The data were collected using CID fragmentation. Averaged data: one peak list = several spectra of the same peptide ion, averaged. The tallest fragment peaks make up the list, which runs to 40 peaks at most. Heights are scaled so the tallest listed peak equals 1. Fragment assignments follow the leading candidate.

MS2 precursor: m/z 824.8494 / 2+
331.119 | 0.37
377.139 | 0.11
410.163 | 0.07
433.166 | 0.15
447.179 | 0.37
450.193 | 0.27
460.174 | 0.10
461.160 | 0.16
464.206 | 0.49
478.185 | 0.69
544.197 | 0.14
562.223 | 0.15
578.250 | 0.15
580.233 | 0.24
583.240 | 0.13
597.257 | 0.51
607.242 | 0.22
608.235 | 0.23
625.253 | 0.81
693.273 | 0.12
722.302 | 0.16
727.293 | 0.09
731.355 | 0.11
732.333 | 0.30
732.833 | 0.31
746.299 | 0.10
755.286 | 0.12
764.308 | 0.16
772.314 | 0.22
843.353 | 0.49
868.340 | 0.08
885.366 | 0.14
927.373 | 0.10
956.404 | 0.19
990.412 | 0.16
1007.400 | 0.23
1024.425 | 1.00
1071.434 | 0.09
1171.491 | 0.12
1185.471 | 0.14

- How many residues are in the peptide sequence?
  It contains 14 residues.

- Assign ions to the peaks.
  1024.425  y9
625.253  b5
478.185  b4
597.257  a5
464.206  y4
331.119  b3
447.179  y4-17
450.193  a4
608.235  b5-17
1007.400  y9-17
607.242  b5-18
956.404  b8
764.308  y7
722.302  b6
461.160  b4-17
578.250  y5
885.366  b7
1185.471  b10
693.273  y6
1171.491  y10
377.139  internal NDF
746.299  y7-18
927.373  y8
460.174  b4-18
1071.434  b9
868.340  b7-17
410.163  internal DFF

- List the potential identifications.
  TNDFFPYADNPNAY
Match confidence: firm, 99%

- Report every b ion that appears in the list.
  b3, b4, b5, b6, b7, b8, b9 and b10.

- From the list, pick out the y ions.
  y4, y5, y6, y7, y8, y9 and y10.